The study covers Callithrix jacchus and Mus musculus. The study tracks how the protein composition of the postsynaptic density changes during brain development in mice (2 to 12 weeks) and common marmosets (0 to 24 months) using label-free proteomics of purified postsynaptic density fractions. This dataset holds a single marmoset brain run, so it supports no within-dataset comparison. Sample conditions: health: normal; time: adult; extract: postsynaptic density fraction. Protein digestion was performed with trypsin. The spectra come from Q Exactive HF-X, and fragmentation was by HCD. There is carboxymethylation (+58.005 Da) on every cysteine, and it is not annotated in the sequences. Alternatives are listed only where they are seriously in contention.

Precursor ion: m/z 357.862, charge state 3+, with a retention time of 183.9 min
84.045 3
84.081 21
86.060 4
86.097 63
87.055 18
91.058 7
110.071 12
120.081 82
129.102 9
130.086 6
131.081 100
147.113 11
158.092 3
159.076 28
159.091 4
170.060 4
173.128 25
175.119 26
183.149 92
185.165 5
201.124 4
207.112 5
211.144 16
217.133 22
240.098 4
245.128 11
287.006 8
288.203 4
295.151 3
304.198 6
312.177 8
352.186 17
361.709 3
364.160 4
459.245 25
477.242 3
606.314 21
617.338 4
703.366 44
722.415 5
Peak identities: 86.097: imm(L/I); 110.071: imm(H); 120.081: imm(F); 131.081: a2; 158.092: y1-NH3; 159.076: b2; 175.119: y1; 183.149: int. PI-CO; 211.144: int. PI; 217.133: int. PF-CO; 245.128: int. PF; 295.151: y2-NH3; 312.177: y2; 352.186: y5^2+; 459.245: y3; 606.314: y4; 703.366: y5
What it could be:
1. SAPIPFFHR - 0.99
PTMs: none
Calculated monoisotopic mass: 1070.5661 Da
Explained intensity: 78%
Bond coverage: 6 of 8
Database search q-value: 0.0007
Neutral mass: 1070.564 Da
Residues whose order the peaks leave open: S1-A2, P3-I4